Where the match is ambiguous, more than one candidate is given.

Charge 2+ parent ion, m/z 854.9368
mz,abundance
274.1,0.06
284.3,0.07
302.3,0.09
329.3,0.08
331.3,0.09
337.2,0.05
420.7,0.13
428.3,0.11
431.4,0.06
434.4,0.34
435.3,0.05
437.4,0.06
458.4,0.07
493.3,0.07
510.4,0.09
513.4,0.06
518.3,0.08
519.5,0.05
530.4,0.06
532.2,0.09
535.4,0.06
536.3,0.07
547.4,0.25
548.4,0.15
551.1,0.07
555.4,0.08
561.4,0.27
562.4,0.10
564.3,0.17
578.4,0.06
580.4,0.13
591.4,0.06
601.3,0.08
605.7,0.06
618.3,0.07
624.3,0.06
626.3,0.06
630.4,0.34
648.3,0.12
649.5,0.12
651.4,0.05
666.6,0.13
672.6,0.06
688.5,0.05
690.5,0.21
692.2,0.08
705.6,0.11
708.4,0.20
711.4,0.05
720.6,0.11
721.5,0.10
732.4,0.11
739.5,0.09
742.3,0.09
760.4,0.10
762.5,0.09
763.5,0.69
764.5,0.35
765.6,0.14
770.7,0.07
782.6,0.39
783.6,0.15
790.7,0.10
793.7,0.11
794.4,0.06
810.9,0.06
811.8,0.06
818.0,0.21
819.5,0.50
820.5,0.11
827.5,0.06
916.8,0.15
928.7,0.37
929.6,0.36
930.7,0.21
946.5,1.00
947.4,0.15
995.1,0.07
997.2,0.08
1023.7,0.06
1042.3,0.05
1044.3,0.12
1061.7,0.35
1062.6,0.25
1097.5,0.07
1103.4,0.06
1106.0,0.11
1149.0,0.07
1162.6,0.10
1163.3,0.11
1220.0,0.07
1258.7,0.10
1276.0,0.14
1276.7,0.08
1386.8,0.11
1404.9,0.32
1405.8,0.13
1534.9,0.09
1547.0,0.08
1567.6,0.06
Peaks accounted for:
y(5) 561.4
y(6) +E 690.5
y(8) +QQ 946.5
y(9) +N(deam) 1061.7
y(10) +T 1162.6
b(1) +(itraq8)-E 434.4
b(2) +L 547.4
b(4) +TN(deam) 763.5
b(10) 1405.8
b(11) +E 1534.9
y(11)-NH3 1258.7
b(2)-NH3 530.4
b(3)-H2O 630.4
b(1) isotope 435.3
y(5) isotope 562.4
b(4) isotope 764.5
y(8) isotope 947.4
y(9) isotope 1062.6
Top candidate: (itraq8)-ELTN(deam)QQEASVER (confidence 85%); else (itraq8)-ELTNQQ(deam)EASVER (confidence 10%)
Positional isomers that this scan does not fully resolve.
Modifications: an iTRAQ 8-plex tag on the N-terminus and deamidation on N4; Elemental formula: C63[13C]7H117N20[15N]O28; Precursor mass error: +0.5 ppm; Explained intensity: 35%; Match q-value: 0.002; Precursor neutral mass: 1707.859 Da; Residues whose order the peaks leave open: A8-V10

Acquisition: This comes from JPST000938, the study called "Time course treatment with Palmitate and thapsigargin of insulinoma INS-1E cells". The material is from Rattus rattus. Experimental condition: material: INS-1E insulinoma cells; strain: INS-1E. Protein digestion was performed with trypsin. Peptides were fragmented with CID and the spectra were recorded on LTQ Orbitrap Velos. Fragment m/z values are accurate only to about 0.5.